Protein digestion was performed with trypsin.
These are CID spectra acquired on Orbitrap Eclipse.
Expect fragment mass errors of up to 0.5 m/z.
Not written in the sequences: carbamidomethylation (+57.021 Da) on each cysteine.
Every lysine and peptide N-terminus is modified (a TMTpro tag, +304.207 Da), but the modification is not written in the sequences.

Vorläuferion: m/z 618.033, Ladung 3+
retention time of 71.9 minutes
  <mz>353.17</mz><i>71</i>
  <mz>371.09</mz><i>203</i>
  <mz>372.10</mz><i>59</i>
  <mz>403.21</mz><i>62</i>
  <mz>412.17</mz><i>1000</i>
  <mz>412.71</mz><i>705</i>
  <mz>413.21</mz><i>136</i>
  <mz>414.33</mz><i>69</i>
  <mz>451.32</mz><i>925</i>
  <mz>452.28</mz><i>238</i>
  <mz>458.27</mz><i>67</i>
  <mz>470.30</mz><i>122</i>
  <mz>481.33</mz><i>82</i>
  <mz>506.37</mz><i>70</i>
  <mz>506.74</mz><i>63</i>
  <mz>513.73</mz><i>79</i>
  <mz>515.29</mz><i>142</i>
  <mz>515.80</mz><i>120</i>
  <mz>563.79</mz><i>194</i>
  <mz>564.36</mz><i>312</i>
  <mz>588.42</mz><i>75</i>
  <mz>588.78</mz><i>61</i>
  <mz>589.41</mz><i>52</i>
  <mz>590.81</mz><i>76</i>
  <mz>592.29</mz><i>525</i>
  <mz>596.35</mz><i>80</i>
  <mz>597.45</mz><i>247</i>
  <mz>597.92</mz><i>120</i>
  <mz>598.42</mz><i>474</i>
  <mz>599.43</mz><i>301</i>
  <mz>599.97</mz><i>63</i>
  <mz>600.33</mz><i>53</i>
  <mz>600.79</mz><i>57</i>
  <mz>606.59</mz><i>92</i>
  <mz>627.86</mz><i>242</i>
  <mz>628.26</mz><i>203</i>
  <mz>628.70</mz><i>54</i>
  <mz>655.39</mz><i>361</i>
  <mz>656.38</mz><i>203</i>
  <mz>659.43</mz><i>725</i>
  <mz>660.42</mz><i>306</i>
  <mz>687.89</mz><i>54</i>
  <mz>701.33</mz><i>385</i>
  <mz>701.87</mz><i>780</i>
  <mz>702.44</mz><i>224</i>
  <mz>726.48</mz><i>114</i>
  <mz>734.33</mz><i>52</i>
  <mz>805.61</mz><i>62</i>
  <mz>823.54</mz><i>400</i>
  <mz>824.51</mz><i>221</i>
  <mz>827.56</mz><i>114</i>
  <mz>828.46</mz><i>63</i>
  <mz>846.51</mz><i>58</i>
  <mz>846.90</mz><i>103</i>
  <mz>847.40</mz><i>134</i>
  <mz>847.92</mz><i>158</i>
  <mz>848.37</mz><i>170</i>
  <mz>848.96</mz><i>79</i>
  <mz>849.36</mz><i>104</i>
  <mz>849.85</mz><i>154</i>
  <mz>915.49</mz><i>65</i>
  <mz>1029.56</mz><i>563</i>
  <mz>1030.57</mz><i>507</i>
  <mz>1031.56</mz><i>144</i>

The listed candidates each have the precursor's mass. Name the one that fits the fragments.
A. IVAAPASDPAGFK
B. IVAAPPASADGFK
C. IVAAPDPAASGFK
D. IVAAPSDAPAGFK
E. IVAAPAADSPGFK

Option: A; peptide: IVAAPASDPAGFK. b and y ions matched to peaks: 12 for A, 6 for B, 7 for C, 10 for D and 8 for E.

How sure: 99%
Peak assignments: 451.32 is y1 +K, 598.42 is y2 +F, 655.39 is y3 +G, 726.48 is y4 +A, 823.54 is y5 +P, 597.45 is y9²⁺, 588.42 is b3 +IVA, 659.43 is b4 +A, 827.56 is b6 +PA, 1029.56 is b8 +SD, 515.29 is b8²⁺, 563.79 is b9²⁺ +P, 627.86 is b11²⁺ +AG, 701.87 is b12²⁺ +F, 506.37 is b8-H2O²⁺, 452.28 is y1 iso1, 656.38 is y3 iso1, 660.42 is b4 iso1, 824.51 is y5 iso1, 828.46 is b6 iso1